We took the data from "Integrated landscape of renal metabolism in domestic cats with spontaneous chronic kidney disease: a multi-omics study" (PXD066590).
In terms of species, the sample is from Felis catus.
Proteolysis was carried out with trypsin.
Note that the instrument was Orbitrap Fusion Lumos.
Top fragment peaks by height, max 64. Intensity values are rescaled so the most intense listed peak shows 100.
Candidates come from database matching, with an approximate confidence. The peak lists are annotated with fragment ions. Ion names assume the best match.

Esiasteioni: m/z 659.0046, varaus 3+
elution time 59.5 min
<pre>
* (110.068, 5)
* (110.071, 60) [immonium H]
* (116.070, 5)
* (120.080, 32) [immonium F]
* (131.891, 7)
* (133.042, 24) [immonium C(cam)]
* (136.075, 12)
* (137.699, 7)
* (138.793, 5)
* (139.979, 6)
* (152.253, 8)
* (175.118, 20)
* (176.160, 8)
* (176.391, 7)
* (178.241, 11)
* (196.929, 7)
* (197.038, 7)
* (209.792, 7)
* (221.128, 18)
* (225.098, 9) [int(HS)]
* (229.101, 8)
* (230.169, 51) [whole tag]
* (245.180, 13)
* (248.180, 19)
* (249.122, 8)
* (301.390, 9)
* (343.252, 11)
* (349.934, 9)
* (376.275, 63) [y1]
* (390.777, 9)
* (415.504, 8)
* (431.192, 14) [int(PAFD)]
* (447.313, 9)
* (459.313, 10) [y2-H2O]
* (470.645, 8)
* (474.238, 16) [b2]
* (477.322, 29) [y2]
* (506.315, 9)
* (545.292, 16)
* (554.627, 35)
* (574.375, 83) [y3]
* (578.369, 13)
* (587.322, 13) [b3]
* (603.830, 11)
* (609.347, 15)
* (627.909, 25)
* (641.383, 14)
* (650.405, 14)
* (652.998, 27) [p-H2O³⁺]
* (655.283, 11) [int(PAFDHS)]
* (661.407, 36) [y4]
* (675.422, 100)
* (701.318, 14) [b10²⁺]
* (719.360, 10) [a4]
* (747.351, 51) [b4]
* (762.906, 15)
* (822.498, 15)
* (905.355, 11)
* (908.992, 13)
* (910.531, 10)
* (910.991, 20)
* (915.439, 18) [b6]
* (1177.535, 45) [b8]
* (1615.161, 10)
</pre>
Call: (tmt)-EDLC(cam)PAFDHSPTK(tmt)
How sure: very strong, 99%
Mods: a TMT 6/10/11-plex tag on the N-terminus, carbamidomethylation on C4 and a TMT 6/10/11-plex tag on K13
Chemical formula: C81[13C]8H137N19[15N]2O27S
Calculated mass: 1973.9923 Da
Mass error: -0.1 ppm
Share of listed intensity explained: 51%
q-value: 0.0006
From protein: Tyrosine-protein phosphatase non-receptor type (PTPN2, A0ABI7W8R5)
Neutral mass: 1973.992 Da
Order not fixed by the main ion series: E1-D2, P5-A6, F7-D8